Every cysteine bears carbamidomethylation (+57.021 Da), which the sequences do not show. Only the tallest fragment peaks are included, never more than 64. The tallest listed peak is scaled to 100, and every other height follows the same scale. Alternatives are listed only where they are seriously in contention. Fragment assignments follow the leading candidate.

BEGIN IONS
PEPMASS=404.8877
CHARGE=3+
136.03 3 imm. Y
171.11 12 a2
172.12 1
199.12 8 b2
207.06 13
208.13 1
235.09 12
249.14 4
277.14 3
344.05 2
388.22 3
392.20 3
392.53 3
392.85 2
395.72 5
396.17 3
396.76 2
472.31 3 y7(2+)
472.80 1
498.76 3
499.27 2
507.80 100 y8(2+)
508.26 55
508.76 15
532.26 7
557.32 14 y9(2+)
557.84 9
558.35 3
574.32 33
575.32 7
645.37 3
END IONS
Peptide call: VVAYNRHPEK - high
Modifications: none
Precursor error: +0.1 ppm
Matched intensity: 42%
Bond coverage: 3 of 9
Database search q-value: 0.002
Protein: 6-phosphogluconate dehydrogenase (Decarboxylating) (BAE27_01610, A0A1E7YR05)
Protein positions: 29-38
Residues whose order the peaks leave open: Y4-K10

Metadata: The material is from Acidithiobacillus caldus. Sample conditions: material: planktonic cells. Digestion: trypsin. Instrument for these spectra: LTQ Orbitrap Elite. The fragment scans are low resolution (about ±0.5 m/z).